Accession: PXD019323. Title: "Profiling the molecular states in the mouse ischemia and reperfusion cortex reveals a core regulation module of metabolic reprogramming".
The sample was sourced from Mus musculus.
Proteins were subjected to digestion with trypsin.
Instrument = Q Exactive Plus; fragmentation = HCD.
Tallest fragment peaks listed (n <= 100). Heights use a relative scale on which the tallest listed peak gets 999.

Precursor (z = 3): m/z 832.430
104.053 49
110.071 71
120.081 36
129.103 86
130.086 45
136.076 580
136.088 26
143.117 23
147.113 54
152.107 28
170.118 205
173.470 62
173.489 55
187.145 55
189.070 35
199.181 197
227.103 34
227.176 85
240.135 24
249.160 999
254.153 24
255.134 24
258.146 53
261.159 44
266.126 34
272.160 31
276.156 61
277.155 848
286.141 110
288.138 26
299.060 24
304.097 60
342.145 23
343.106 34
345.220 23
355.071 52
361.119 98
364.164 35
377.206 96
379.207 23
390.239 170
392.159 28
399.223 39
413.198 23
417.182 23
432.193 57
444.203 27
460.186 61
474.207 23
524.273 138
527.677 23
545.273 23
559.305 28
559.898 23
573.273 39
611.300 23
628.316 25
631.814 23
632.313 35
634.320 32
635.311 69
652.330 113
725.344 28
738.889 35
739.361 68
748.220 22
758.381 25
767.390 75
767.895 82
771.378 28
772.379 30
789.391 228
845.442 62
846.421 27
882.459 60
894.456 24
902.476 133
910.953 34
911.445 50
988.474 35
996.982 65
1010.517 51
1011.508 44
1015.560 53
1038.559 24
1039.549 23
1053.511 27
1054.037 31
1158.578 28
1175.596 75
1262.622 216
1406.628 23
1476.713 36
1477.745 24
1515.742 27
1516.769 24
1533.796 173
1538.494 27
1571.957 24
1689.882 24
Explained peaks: a2 249.160, b2 277.155, imm(Y) 136.076, y6 789.391, y10 1262.622, internal II-CO 199.181, b3 390.239, y4 524.273, y7 902.476, y5 652.330, internal IGD 286.141, internal GDMG 361.119, y3 377.206, y1-H2O 129.103, internal II 227.176, y12 2+ isotope 767.895, y9 1175.596, y12 2+ 767.390, imm(H) 110.071, y5-NH3 635.311, y17 2+ 996.982, y14 2+ 845.442, y2 276.156, internal GDM 304.097, y1 147.113, y8 1015.560, y2-H2O 258.146, imm(M) 104.053, y1-NH3 130.086, internal IIGD 399.223, imm(F) 120.081, y17-NH3 2+ 988.474, internal MG 189.070, y10 2+ isotope 632.313, y11 2+ 738.889, y15 2+ 910.953, internal HQ 266.126, y5-H2O 634.320, internal GK[+86.0368] 272.160, y9-NH3 1158.578, y6-H2O 771.378, y18 2+ 1053.511, internal MGV 288.138, y12-H2O 2+ 758.381, y14 1689.882, internal LHQ 379.207, internal IGDM 417.182, y10 2+ 631.814
Best hit: YIIIGDMGVGK[+86.0368]SC[+57.0215]LLHQFTEK (prob. 90%)
Mods: hydroxyisobutyrylation on K11 and carbamidomethylation on C13; Calculated monoisotopic mass: 2494.2600 Da; Explained intensity: 73%; Backbone bonds with an ion: 17 of 20; Order taken from the database: Y1-I2, G5-D6, G8-V9